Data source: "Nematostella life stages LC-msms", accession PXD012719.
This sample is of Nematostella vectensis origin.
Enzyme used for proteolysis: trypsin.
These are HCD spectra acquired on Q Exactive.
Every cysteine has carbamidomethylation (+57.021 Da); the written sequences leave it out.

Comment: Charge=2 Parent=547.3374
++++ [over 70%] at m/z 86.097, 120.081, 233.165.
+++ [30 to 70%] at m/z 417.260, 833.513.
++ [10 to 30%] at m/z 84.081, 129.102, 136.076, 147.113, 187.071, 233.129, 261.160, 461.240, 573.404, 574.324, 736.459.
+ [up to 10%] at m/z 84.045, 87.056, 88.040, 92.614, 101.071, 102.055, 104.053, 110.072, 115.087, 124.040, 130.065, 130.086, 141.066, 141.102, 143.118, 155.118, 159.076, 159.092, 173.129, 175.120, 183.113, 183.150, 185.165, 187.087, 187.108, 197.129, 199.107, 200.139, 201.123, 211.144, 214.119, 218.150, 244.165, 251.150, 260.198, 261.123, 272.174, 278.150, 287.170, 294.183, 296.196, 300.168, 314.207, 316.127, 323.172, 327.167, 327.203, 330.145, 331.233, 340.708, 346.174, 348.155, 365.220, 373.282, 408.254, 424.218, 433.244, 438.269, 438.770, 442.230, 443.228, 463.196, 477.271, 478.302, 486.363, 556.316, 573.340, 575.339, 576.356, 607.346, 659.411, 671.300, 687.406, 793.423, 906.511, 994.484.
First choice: FIPYSLLLK 0.99
PTMs: none; Formula: C56H88N10O12; Calculated monoisotopic mass: 1092.6583 Da; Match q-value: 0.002
Peaks accounted for: 84.081 [imm. K-NH3]; 86.097 [imm. L/I]; 120.081 [imm. F]; 129.102 [y1-H2O]; 130.086 [y1-NH3]; 136.076 [imm. Y]; 147.113 [y1]; 173.129 [internal SL-CO]; 183.113 [internal SL-H2O]; 183.150 [internal IP-CO]; 201.123 [internal SL]; 211.144 [internal IP]; 233.129 [internal PY-CO]; 233.165 [a2]; 260.198 [y2]; 261.123 [internal PY]; 261.160 [b2]; 296.196 [internal SLL-H2O]; 314.207 [internal SLL]; 330.145 [internal PYS-H2O]; 348.155 [internal PYS]; 373.282 [y3]; 408.254 [y7-H2O^2]; 417.260 [y7^2]; 461.240 [internal IPYS]; 477.271 [internal YSLL]; 486.363 [y4]; 574.324 [internal PYSLL]; 687.406 [internal PYSLLL]; 736.459 [y6]; 833.513 [y7]